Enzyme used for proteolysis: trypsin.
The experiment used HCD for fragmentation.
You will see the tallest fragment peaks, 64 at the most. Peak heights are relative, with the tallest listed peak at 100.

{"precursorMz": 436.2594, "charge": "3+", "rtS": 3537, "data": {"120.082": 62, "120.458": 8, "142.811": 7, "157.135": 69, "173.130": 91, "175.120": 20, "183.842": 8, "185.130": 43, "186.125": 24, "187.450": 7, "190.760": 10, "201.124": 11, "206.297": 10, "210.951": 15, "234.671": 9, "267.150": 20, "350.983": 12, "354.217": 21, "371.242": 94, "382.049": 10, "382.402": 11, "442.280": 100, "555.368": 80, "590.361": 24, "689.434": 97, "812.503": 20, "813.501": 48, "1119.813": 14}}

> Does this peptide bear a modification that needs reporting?
Modifications to report: none.

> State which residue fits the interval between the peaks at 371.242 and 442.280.
The match is alanine (A): gap 71.038, residue mass 71.037.

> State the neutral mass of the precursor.
1305.756 Da [(m/z − 1.00728) × 3].

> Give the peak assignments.
y4 442.280, y3 371.242, a2 173.130, y5 555.368, internal LA-CO 157.135, imm F 120.082, internal LA 185.130, y3 2+ 186.125, y3-NH3 354.217, y1 175.120, y8 812.503, b2 201.124

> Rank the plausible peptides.
1. SLFFGSILAPVR 0.99